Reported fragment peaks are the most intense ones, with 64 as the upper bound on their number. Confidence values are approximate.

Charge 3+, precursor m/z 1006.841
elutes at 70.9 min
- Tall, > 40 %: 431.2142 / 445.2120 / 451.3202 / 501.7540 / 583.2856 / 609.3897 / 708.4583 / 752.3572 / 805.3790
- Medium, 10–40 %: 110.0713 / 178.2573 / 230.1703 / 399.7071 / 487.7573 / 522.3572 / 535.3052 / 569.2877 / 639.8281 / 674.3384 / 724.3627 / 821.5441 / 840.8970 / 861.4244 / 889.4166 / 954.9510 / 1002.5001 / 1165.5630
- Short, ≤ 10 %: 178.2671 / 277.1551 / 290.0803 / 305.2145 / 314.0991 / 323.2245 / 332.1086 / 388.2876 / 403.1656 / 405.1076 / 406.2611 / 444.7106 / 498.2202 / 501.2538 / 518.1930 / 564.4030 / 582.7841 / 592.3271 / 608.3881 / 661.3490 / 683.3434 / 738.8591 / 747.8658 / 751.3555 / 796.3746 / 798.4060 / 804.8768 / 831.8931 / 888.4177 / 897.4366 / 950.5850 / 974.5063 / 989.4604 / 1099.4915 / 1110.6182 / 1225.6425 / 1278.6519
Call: [TMTpro]-TEGC[Carbamidomethyl]HLYLSEDALDC[Carbamidomethyl]EIVSAK[TMTpro] (secure)
Chemical formula: C117[13C]14H210N28[15N]4O44S2
Monoisotopic mass: 3017.4971 Da
Matched intensity: 84%
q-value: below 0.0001
Source protein: Adenylyl cyclase-associated protein 2 (Cap2, Q9CYT6)
Precursor neutral mass: 3017.501 Da
Order taken from the database: none
Fragment matches: 110.0713 -> H immonium; 277.1551 -> int. LY; 290.0803 -> int. C[Carbamidomethyl]E; 305.2145 -> whole tag; 314.0991 -> int. SED-H2O; 332.1086 -> int. SED; 403.1656 -> int. C[Carbamidomethyl]EI; 405.1076 -> int. DC[Carbamidomethyl]E; 406.2611 -> b1; 445.2120 -> b5++; 451.3202 -> y1; 501.7540 -> b6++; 518.1930 -> int. LDC[Carbamidomethyl]E; 522.3572 -> y2; 535.3052 -> b2; 583.2856 -> b7++; 592.3271 -> b3; 609.3897 -> y3; 639.8281 -> b8++; 661.3490 -> y9-NH3++; 674.3384 -> b9-H2O++; 683.3434 -> b9++; 708.4583 -> y4; 724.3627 -> a4; 738.8591 -> b10-H2O++; 747.8658 -> b10++; 752.3572 -> b4; 796.3746 -> b11-H2O++; 805.3790 -> b11++; 821.5441 -> y5; 831.8931 -> b12-H2O++; 840.8970 -> b12++; 861.4244 -> a5; 889.4166 -> b5; 897.4366 -> b13++; 950.5850 -> y6; 954.9510 -> b14++; 974.5063 -> a6; 1002.5001 -> b6; 1099.4915 -> b16++; 1110.6182 -> y7; 1165.5630 -> b7; 1225.6425 -> y8; 1278.6519 -> b8

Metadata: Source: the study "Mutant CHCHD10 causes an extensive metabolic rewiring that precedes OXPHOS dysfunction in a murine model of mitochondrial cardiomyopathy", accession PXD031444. The analysed material came from Mus musculus. Proteins were cut into peptides with trypsin. MS instrument: Orbitrap Fusion Lumos | fragmentation: HCD.